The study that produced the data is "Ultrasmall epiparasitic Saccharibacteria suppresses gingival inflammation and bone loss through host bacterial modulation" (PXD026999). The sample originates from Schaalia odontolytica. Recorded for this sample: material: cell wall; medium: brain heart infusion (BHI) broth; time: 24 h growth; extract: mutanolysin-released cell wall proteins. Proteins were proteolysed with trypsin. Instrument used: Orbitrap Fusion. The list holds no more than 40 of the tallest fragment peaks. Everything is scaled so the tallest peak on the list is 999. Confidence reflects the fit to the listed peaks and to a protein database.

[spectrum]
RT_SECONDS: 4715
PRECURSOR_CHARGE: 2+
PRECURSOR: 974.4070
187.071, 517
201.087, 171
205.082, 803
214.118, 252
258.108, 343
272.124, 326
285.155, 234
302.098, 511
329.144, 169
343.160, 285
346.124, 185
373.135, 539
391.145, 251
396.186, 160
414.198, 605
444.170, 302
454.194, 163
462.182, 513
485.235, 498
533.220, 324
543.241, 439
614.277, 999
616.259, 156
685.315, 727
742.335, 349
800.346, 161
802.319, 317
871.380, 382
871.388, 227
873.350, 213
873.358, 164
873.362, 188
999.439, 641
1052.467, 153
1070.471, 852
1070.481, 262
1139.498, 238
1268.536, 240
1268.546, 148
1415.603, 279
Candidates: {"AAAAEAEAGEQASEEAAGEDA": "99%"}
Modifications: none; Molecular formula: C76H118N22O38; Mass error: +0.9 ppm; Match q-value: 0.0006; Protein: Small ribosomal subunit protein bS16 (rpsP, A0A0V8RT12); Cleavage: one end was not made by the enzyme; Order not fixed by the main ion series: S13-E15, G18-E19, D20-A21
What each peak is: y2-H2O 187.07, internal-AE 201.09, y2 205.08, b3 214.12, internal-EQ 258.11, internal-AAE 272.12, b4 285.16, internal-GED 302.10, internal-EQA 329.14, internal-AAAE 343.16, internal-SEE 346.12, y4-H2O 373.14, y4 391.15, b5-H2O 396.19, b5 414.20, y5-H2O 444.17, y5 462.18, b6 485.24, y6 533.22, b7 614.28, b8 685.32, b9 742.34, b10 871.38, b11 999.44, b12-H2O 1052.47, b12 1070.47, b13-H2O 1139.50, b14-H2O 1268.54, b15 1415.60